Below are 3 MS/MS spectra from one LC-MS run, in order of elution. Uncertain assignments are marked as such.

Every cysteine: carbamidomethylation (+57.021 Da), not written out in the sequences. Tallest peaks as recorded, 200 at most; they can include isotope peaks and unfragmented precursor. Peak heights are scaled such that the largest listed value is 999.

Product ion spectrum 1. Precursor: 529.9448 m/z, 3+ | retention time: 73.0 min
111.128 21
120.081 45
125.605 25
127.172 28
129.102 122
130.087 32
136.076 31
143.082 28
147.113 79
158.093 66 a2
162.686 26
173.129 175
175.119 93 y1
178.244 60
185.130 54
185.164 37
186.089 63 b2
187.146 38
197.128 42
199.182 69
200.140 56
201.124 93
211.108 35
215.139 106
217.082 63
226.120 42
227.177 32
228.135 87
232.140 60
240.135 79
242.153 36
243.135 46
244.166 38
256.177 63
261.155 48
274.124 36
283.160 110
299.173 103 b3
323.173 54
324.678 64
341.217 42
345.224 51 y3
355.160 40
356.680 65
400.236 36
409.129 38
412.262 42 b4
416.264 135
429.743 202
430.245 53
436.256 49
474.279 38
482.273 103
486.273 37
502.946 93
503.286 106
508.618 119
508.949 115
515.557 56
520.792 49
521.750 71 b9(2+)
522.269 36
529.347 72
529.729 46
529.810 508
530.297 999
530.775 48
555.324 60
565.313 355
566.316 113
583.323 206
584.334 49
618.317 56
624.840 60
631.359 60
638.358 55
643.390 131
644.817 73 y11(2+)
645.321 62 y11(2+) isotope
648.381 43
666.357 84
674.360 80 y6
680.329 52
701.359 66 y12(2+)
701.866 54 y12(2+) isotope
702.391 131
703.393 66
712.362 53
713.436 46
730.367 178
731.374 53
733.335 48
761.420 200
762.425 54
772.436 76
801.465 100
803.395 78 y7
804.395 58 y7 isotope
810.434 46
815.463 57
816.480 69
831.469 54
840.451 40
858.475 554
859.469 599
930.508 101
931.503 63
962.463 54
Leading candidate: NALLDEKEEAEGLR as its M+1 isotope (likely)

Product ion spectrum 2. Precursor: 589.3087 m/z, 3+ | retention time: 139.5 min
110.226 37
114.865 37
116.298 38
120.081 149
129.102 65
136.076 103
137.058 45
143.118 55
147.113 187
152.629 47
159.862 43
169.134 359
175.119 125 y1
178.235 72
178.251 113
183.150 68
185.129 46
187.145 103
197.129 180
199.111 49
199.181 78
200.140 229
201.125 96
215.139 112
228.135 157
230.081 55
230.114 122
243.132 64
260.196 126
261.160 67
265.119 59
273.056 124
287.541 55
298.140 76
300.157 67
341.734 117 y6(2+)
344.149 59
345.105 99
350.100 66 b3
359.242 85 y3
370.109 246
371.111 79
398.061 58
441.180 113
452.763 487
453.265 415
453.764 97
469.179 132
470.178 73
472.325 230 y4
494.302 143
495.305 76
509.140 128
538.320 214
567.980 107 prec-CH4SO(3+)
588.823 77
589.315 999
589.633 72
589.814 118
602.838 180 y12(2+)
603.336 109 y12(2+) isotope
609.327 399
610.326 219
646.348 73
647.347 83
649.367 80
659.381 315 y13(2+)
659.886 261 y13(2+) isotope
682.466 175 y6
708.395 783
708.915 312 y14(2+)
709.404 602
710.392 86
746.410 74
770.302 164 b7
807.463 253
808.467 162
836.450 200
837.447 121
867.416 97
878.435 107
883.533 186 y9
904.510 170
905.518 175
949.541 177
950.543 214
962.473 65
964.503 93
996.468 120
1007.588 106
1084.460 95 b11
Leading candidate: SDM[Oxidation]VLEGISGGPLLALR with a sodium ion in place of a proton (+21.982 Da) (unlocalised) (probable)
Protein match: Probable coatomer subunit beta' (copb-2, Q20168)

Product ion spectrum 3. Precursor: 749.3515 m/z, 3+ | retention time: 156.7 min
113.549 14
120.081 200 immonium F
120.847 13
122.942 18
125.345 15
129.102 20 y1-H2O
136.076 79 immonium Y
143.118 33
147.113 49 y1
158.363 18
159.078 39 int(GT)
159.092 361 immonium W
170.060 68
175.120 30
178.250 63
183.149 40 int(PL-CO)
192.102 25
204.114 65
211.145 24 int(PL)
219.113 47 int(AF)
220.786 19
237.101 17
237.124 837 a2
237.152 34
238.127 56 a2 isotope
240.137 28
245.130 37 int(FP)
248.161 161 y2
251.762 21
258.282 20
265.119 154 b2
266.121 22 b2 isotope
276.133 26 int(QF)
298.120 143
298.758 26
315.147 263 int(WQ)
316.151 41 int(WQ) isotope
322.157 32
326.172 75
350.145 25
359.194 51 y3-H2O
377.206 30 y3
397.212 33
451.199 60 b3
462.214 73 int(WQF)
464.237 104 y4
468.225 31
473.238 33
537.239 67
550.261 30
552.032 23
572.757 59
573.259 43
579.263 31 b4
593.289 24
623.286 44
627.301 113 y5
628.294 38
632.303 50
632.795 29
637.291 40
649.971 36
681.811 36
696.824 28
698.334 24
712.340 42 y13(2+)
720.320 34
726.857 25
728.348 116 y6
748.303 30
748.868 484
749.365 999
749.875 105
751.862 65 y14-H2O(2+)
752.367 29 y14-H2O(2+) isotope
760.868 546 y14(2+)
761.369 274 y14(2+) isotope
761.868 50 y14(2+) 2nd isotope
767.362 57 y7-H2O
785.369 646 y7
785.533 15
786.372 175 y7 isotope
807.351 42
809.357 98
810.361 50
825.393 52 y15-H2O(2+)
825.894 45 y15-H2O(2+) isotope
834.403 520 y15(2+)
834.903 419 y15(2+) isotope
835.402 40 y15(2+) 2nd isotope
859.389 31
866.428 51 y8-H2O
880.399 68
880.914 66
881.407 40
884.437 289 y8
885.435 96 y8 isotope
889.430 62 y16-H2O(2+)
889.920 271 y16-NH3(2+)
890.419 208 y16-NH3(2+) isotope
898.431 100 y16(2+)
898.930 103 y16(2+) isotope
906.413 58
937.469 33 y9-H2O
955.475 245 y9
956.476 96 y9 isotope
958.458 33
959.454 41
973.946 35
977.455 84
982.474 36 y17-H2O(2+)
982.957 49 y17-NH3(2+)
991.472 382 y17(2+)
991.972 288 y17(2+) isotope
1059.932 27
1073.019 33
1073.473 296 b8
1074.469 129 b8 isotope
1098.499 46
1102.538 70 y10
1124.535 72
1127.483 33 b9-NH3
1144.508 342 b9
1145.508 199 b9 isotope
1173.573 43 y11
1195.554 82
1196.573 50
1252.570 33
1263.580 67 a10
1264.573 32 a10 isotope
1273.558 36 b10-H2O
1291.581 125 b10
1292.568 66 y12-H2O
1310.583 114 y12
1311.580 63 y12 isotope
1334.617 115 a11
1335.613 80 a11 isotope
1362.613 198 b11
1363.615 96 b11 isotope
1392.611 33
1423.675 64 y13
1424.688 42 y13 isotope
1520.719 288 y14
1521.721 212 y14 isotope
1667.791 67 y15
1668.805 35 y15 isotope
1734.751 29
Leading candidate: TYWQFPLDAFAVGTYSETK + a sodium ion in place of a proton (+21.982 Da) (site open) (probable)
Protein match: Aspartic protease 1 (asp-1, G5EEI4)

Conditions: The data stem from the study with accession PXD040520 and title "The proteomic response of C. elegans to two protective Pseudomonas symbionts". The sample was sourced from Caenorhabditis elegans. The study asks how two protective Pseudomonas isolates from the natural C. elegans microbiota change the host proteome. Wild-type worms were raised on peptone-free medium plates with lawns of P. lurida MYb11, P. fluorescens MYb115 or the control E. coli OP50, and were harvested as young adults, with four biological replicates per diet. Recorded for this sample: material: whole body; genotype: wild type; treatment: Escherichia coli OP50 (control); time: 12 h post L4 (young adult); medium: peptone-free medium plates. Proteins were subjected to digestion with trypsin. MS/MS on Orbitrap Fusion Lumos, fragmentation by HCD.